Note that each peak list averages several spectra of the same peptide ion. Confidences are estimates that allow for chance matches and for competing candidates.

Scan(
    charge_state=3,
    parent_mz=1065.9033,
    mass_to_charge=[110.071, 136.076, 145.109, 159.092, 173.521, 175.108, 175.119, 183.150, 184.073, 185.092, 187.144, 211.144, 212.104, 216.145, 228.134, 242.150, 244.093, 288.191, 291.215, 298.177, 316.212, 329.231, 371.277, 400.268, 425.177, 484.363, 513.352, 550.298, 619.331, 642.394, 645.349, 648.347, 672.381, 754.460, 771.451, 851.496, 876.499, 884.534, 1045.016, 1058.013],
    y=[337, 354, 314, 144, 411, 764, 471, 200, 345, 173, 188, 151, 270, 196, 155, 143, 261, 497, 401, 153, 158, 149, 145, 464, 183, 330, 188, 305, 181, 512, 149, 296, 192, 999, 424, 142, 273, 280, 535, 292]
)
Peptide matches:
#1 (itraq4)-ALALEYALC(cam)LTGDGLAHLQATDPQQLLR (90%)
Modified residues: an iTRAQ 4-plex tag on the N-terminus and carbamidomethylation on C9
What each peak is:
imm(H)	110.07
imm(Y)	136.08
whole tag	145.11
y1	175.12
b1	216.15
GLA internal	242.15
b2	329.23
b3	400.27
b4	513.35
b5	642.39
y6	754.46
b7	876.50

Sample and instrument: Material from Plasmodium falciparum was analysed. Fragmentation was done with HCD.